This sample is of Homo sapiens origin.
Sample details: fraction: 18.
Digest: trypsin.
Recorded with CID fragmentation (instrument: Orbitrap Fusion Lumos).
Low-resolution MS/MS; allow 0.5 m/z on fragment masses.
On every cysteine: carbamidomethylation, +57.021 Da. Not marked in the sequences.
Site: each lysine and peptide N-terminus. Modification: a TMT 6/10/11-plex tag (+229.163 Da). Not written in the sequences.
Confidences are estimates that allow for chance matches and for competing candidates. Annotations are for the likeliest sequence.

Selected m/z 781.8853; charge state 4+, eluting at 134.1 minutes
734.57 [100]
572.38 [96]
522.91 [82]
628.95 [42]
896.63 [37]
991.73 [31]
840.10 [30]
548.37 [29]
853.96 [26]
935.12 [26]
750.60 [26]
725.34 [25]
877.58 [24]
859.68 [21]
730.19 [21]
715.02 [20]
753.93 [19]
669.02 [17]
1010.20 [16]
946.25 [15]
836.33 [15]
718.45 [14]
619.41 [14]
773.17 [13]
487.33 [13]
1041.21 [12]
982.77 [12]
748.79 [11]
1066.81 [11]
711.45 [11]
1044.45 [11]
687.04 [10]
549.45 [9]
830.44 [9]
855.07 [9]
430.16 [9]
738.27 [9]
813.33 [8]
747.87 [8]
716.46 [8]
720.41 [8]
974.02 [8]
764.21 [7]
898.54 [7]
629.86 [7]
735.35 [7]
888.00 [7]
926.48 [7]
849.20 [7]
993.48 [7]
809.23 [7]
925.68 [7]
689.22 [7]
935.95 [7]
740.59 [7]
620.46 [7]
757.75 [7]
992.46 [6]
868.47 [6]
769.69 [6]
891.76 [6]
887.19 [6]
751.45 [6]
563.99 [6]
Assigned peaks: 430.16 b2 | 487.33 b3 | 522.91 b9 2+ | 548.37 y3 | 549.45 y3 M+1 | 572.38 b10 2+ | 619.41 y4 | 620.46 y4 M+1 | 628.95 b11 2+ | 715.02 b13 2+ | 720.41 y5 | 750.60 b14 2+ | 813.33 y13 2+ | 840.10 y14-H2O 2+ | 877.58 y15 2+ | 888.00 b16 2+ | 935.12 y16 2+ | 991.73 y17 2+ | 993.48 y8 | 1010.20 b18 2+ | 1041.21 y18 2+ | 1044.45 b9 | 1066.81 b19 2+
Assignment: AEGSDVANAVLDGADCIMLSGETAKGD
Assignment confidence: secure
Chemical formula: C123[13C]8H216N32[15N]2O49S2; Monoisotopic mass: 3123.5106 Da; Precursor error: +0.5 ppm; Matched intensity: 50%; Bonds covered: 14 of 26; Species: Homo sapiens; Peptide ends: one end was not made by the enzyme; Residues whose order the peaks leave open: A1-E2, S4-A9, D15-C16, I17-M18, S20-E22, K25-D27